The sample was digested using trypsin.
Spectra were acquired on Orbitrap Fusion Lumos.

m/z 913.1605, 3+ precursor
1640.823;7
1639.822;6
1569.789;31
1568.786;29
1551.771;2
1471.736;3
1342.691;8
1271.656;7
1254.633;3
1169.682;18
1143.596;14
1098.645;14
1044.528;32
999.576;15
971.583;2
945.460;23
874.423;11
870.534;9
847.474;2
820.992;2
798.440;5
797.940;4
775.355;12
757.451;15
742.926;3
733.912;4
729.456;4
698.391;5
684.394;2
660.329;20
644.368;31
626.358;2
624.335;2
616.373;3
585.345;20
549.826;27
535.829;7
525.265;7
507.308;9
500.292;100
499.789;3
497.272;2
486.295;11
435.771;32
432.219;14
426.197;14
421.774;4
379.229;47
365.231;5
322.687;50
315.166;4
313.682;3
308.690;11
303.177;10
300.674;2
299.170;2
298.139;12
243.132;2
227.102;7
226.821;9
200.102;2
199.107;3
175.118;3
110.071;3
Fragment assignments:
- 500.292: b6^2+
- 322.687: b3^2+
- 379.229: b4^2+
- 435.771: b5^2+
- 1044.528: y9
- 644.368: b3
- 1569.789: y14 M+1
- 1568.786: y14
- 549.826: b7^2+
- 945.460: y8
- 585.345: b8^2+
- 660.329: y5
- 1169.682: b8
- 757.451: b4
- 999.576: b6
- 1143.596: y10
- 432.219: y3
- 1098.645: b7
- 426.197: internal PEAQ
- 775.355: y6
- 298.139: internal APE
- 874.423: y7
- 303.177: y2
- 870.534: b5
- 507.308: b2
- 1342.691: y12
- 227.102: internal PE
- 1640.823: y15 M+1
- 525.265: internal PEAQV
- 1271.656: y11
- 1639.822: y15
- 798.440: b12^2+ M+1
- 698.391: b10^2+
- 797.940: b12^2+
- 729.456: a4
- 733.912: b11^2+
- 110.071: H immonium
- 616.373: a3
- 313.682: b3-H2O^2+
- 175.118: y1
- 199.107: internal PE-CO
- 1471.736: y13
- 1254.633: y11-NH3
- 847.474: b13^2+
- 1551.771: y14-NH3
- 624.335: internal PEAQVV
- 626.358: b3-H2O
- 243.132: internal LE
- 200.102: internal AQ
- 971.583: a6
- 299.170: internal AQV
Assignment: [TMTpro]-TTHILEVAPEAQVVAVDIDEQR [firm]
Mods: a TMTpro tag on the N-terminus
Calculated mass: 2736.4619 Da
Intensity explained: 92%
Bonds covered: 19 of 21
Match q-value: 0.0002
Precursor neutral mass: 2736.460 Da
Residues whose order the peaks leave open: T1-T2, I18-D19